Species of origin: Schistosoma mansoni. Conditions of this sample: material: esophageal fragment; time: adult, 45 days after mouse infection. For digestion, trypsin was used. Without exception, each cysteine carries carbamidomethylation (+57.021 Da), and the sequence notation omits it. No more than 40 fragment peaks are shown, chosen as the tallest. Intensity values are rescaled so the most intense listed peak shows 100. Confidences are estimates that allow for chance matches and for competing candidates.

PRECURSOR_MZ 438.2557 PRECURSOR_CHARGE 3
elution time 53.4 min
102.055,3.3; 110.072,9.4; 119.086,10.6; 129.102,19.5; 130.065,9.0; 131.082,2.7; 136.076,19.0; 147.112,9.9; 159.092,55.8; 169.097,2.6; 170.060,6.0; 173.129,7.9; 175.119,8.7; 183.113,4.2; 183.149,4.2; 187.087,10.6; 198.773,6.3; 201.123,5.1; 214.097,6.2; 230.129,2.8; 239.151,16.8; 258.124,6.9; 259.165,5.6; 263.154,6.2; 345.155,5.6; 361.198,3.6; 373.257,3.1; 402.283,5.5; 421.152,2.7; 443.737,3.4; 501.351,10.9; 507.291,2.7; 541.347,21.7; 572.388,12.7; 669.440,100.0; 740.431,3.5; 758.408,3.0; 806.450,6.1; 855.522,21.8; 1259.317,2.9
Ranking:
  LSAWWPAVVRK (prob. 0.99)
Elemental formula: C64H97N17O13
Calculated mass: 1311.7452 Da
Backbone bonds with an ion: 7 of 10
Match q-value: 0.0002
Protein: Fragile X related 1, frx1 (G4VBN1)
Protein positions: 101-111
Protein's organism: Schistosoma mansoni
Precursor neutral mass: 1311.745 Da
Fragment matches: 669.440 = y6, 159.092 = imm. W, 855.522 = y7, 129.102 = y1-H2O, 572.388 = y5, 501.351 = y4, 147.112 = y1, 173.129 = a2, 258.124 = internal AW, 345.155 = internal SAW, 402.283 = y3, 201.123 = b2, 183.113 = b2-H2O, 230.129 = internal AW-CO, 169.097 = internal PA